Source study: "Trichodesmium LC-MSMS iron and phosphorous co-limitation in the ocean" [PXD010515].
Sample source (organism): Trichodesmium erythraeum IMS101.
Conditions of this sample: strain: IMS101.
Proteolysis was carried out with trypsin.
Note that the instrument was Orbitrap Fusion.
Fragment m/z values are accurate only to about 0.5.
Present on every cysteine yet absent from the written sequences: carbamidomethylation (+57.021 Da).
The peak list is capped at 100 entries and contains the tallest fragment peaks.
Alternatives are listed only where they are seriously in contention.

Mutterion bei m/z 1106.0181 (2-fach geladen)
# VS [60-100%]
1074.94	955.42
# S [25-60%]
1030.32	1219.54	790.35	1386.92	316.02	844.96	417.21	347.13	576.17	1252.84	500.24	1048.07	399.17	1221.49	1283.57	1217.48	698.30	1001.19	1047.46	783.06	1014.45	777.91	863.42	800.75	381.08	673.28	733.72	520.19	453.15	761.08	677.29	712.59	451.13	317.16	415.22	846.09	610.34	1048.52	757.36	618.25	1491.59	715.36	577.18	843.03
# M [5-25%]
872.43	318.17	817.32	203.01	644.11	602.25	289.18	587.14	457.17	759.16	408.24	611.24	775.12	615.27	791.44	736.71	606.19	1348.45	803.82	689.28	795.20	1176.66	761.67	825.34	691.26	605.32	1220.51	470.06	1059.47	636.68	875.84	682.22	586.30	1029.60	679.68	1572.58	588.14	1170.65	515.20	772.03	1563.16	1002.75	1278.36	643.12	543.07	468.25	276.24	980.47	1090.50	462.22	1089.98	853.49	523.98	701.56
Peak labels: 276.24 y2; 347.13 y3; 462.22 y4; 576.17 y5; 689.28 y6; 790.35 y7; 1047.46 y9; 1219.54 y11; 610.34 y11++; 1348.45 y12; 203.01 b2; 316.02 b3; 417.21 b4; 863.42 b8; 399.17 b4-H2O; 791.44 y7 isotope; 1220.51 y11 isotope
Rank 1: SDLTFSVIEGDQETINDAEK, probability 99%
PTMs: none | Chemical formula: C93H147N23O39 | Precursor mass error: -0.5 ppm | Explained intensity: 19% | Backbone bonds with an ion: 12 of 19 | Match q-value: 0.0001 | Protein's organism: Trichodesmium erythraeum | Observed mass: 2210.022 Da